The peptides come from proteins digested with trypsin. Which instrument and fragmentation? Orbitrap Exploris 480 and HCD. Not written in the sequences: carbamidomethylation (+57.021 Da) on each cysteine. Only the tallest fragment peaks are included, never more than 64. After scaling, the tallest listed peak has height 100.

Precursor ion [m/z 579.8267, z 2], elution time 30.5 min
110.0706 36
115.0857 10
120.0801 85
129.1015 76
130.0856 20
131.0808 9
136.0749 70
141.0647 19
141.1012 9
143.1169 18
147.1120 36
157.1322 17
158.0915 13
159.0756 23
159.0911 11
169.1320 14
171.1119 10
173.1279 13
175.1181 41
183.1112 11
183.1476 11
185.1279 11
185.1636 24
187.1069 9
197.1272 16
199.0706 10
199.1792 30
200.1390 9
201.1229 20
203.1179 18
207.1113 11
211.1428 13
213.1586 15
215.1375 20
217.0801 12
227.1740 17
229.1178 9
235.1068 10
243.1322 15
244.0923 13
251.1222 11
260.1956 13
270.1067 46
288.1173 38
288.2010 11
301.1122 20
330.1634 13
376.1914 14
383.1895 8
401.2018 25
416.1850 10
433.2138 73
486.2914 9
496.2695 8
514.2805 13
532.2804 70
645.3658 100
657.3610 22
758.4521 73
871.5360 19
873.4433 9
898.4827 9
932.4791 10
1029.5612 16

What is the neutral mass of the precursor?
1157.639 Da, obtained as 2 × (m/z − 1.00728).

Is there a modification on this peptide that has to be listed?
No, there is none to report.

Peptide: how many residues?
Residue count: 12.

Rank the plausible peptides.
ASELLLVGGGSR
Chance of being right: 99%

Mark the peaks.
131.0808 a2; 141.0647 b2-18; 158.0915 y1-17; 159.0756 b2; 175.1181 y1; 185.1636 int LV-28; 199.0706 int SE-18; 199.1792 int LL-28; 213.1586 int LV; 215.1375 int EL-28; 217.0801 int SE; 227.1740 int LL; 243.1322 int EL; 270.1067 b3-18; 288.1173 b3; 330.1634 int SEL; 376.1914 y4; 383.1895 b4-18; 401.2018 b4; 416.1850 y5-17; 433.2138 y5; 486.2914 a5; 496.2695 b5-18; 514.2805 b5; 532.2804 y6; 645.3658 y7; 758.4521 y8; 871.5360 y9

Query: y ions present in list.
y1, y4, y5, y6, y7, y8 and y9.

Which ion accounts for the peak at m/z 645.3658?
The ion at m/z 645.3658 is y7, corresponding to the last 7 residues (LVGGGSR), charge 1+.

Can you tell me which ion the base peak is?
Identity of m/z 645.3658: y7 - the last 7 residues (LVGGGSR), charge 1+.